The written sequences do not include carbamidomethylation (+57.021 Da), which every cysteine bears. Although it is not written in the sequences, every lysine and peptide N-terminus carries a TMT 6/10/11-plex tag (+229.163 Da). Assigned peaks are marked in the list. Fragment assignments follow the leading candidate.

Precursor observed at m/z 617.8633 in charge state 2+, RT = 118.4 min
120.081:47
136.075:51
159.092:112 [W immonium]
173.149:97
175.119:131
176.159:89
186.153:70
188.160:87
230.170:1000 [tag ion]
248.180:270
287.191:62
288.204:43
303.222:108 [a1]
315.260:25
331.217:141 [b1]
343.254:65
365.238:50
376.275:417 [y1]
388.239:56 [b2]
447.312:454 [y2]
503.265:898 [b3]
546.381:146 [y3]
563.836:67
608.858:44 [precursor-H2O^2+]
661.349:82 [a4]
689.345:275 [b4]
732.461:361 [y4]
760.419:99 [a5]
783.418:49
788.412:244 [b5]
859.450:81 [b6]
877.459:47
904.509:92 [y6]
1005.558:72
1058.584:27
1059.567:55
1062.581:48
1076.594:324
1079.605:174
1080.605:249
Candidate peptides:
#1 TGDWVAK	near certain, 99%
Modifications: only the fixed ones | Chemical formula: C51[13C]8H93N11[15N]2O15 | Monoisotopic mass: 1233.7123 Da | Mass error: -0.2 ppm | Protein match: Isoaspartyl peptidase/L-asparaginase (ASRGL1, Q7L266) | Location: 271-277 | Protein's organism: Homo sapiens | Measured neutral mass: 1233.712 Da

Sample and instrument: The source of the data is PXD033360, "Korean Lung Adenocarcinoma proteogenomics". The sample analysed here came from Homo sapiens. The sample: material: lung tissue; clinical group: never-smoker lung adenocarcinoma without EGFR or ALK alteration; extract: tryptic peptides, high-pH reversed-phase fraction, global proteome; fraction: 2. The enzyme used for digestion was trypsin. Recorded with HCD fragmentation (instrument: Q Exactive).